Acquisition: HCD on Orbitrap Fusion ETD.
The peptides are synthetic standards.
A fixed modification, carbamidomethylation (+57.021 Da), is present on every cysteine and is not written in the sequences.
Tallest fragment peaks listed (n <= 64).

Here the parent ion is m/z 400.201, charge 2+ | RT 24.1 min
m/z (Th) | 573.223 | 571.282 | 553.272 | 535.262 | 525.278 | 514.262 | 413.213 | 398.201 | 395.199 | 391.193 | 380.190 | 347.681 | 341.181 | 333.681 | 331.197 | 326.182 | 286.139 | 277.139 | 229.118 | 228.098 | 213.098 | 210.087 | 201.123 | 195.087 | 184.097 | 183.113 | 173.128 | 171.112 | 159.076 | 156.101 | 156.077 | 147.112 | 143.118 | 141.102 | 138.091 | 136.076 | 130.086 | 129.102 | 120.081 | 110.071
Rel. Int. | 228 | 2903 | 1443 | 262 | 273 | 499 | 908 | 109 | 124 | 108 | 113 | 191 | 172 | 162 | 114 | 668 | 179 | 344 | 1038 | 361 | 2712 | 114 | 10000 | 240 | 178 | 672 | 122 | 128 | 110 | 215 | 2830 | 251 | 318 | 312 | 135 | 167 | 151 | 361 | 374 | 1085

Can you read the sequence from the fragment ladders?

For precursor m/z 400.201 and charge 2+: neutral mass 798.387 Da.

y ladder, read from the C-terminal end, beginning with water plus a proton (19.018):
y1 156.077: +137.059 = H
y2 213.098: +57.021 = G
y3 326.182: +113.084 = L/I
y4 413.213: +87.031 = S
y5 514.262: +101.049 = T
y6 571.282: +57.020 = G
Gap from the last y ion to MH+: 228.11 = possibly D + L/I, or E + V, or M + P (order not shown)

b ions, from the N-terminus, starting at a proton (1.007):
b2 229.118: +228.111 = possibly D + L/I, or E + V, or M + P (order not shown)
b3 286.139: +57.021 = G

What the steps support is [228.111]GTSLGH; they leave the rest open. Any L could be I.

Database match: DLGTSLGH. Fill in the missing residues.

DL accounts for the 228.111 gap (calc. 228.111).
Its calculated mass is 798.387 Da, and the precursor gives 798.387.

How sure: very strong
Identified fragments: Imm-H at 110.071, int LG-CO at 143.118, y(1) at 156.077, int GT at 159.076, int LG at 171.112, y(2)-H2O at 195.087, a(2) at 201.123, y(2) at 213.098, b(2) at 229.118, y(6)-H2O 2+ at 277.139, b(3) at 286.139, y(3) at 326.182, y(7)-H2O 2+ at 333.681, prec-H2O 2+ at 391.193, y(4)-H2O at 395.199, y(4) at 413.213, y(5) at 514.262, y(6)-H2O at 553.272, y(6) at 571.282